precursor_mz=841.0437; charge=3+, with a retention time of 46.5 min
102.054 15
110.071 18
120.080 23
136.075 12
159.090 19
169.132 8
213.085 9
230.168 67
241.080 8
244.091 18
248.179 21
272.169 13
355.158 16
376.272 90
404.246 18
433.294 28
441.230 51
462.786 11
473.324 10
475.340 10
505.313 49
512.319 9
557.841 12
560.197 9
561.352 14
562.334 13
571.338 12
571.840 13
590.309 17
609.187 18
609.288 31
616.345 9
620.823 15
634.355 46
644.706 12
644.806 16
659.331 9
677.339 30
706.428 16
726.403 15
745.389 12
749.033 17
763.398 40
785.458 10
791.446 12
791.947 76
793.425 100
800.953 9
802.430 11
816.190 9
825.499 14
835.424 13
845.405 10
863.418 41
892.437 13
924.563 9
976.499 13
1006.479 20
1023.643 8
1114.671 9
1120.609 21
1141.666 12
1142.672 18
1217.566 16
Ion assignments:
102.054 imm(E)
159.090 imm(W)
230.168 cleaved tag
244.091 internal-GDA
376.272 y1
505.313 y2
590.309 b3
616.345 y3-H2O
634.355 y3
659.331 b4-H2O
677.339 b4
745.389 y4-H2O
763.398 y4
835.424 a5
845.405 b5-H2O
863.418 b5
892.437 y5
976.499 b6
1006.479 y6
1217.566 b9-H3PO4
Best match: [TMT6plex]-SWSSWLS[Phospho]GDAENEEEEK[TMT6plex] (0.99)
PTMs: a TMT 6/10/11-plex tag on the N-terminus, phosphorylation on S7 and a TMT 6/10/11-plex tag on K17
Formula: C100[13C]8H160N23[15N]2O42P
Calculated monoisotopic mass: 2520.1099 Da
Precursor error: -0.3 ppm
Cleavages seen: 10 of 16
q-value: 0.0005

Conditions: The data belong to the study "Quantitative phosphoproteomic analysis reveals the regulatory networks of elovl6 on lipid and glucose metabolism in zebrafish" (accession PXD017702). The sample was taken from Danio rerio. The sample: material: liver; extract: IMAC phosphopeptide enrichment; tmt mix: wild type and elovl6 knockout livers. Protease: trypsin. Spectra were recorded on Q Exactive Plus using HCD fragmentation.